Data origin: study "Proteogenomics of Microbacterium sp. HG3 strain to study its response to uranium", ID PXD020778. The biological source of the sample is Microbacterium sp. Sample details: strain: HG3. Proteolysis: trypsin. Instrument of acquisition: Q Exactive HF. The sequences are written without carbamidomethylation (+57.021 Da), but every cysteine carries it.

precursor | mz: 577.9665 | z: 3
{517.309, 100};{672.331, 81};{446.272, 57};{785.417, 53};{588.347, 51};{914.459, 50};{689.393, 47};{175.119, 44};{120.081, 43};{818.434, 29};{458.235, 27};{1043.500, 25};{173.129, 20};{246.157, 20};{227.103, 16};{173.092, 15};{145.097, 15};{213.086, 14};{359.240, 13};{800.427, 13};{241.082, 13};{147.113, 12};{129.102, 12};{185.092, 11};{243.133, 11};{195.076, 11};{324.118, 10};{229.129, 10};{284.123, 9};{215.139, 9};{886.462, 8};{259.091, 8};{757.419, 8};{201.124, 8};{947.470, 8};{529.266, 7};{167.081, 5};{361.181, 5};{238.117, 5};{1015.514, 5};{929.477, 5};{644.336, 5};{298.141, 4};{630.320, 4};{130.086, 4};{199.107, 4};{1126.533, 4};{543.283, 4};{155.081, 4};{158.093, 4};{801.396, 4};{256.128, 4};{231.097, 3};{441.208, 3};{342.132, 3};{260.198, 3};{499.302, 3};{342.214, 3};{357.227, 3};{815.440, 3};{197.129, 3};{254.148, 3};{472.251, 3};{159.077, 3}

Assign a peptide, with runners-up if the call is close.
TVRDAELEETAASIAR
Assignment confidence: very high
Not ruled out: none

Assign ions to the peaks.
- y5, 517.309
- b6, 672.331
- y4, 446.272
- b7, 785.417
- y6, 588.347
- b8, 914.459
- y7, 689.393
- y1, 175.119
- y8, 818.434
- b9, 1043.500
- a2, 173.129
- y2, 246.157
- internal TA, 173.092
- internal TA-28, 145.097
- internal ET-18, 213.086
- y3, 359.240
- y8-18, 800.427
- internal EE-18, 241.082
- internal EL, 243.133
- y2-17, 229.129
- internal EL-28, 215.139
- a8, 886.462
- internal EE, 259.091
- a7, 757.419
- b2, 201.124
- y9, 947.470
- y9-18, 929.477
- a6, 644.336
- b10-18, 1126.533
- b5, 543.283
- internal TA-18, 155.081
- y1-17, 158.093
- internal ET, 231.097
- y5-18, 499.302
- y3-17, 342.214
- b3, 357.227
- b4, 472.251
- internal AS, 159.077

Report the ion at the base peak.
The signal at m/z 517.309 corresponds to y5, namely the last 5 residues (ASIAR), charge 1+.

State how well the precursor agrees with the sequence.
Compared with the calculated m/z (577.9672), the error amounts to -1.3 ppm.

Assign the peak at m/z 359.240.
For m/z 359.240, the assignment is y3: the last 3 residues (IAR), charge 1+.